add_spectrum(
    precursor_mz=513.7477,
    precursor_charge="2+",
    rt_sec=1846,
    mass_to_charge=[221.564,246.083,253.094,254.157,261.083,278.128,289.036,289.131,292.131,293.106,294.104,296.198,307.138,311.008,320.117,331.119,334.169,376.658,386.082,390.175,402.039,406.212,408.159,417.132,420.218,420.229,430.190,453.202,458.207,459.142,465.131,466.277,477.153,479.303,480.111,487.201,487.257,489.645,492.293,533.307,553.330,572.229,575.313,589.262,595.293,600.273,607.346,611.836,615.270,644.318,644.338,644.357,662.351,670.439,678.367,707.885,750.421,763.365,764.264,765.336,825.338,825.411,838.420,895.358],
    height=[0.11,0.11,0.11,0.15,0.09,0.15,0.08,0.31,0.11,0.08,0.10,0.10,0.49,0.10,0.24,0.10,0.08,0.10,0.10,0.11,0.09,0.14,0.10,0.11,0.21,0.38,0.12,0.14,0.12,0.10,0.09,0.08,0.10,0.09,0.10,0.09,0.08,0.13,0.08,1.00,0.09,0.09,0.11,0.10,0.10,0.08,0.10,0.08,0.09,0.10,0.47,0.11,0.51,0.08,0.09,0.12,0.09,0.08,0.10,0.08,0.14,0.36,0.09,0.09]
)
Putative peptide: SNYELLC[Carbamidomethyl]K
Reliability: 99%
Modifications: carbamidomethylation on C7 | Bonds covered: 5 of 7 | From protein: Serotransferrin (tfa, A0A8D0AFZ3) | Position in protein: 228-235 | Observed mass: 1025.481 Da | Order not shown by the fragments: S1-N2, C7-K8
Identified fragments:
289.13 y2-H2O
307.14 y2
420.23 y3
477.15 b4-NH3
533.31 y4
589.26 b5-H2O
644.34 y5-H2O
662.35 y5
825.41 y6

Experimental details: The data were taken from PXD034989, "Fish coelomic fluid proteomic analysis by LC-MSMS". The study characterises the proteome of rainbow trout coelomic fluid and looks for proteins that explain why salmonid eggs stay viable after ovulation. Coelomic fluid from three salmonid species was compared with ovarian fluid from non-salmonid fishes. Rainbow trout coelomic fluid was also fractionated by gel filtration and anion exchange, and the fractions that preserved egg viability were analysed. Digestion was done with trypsin. The measurements were made on timsTOF Pro.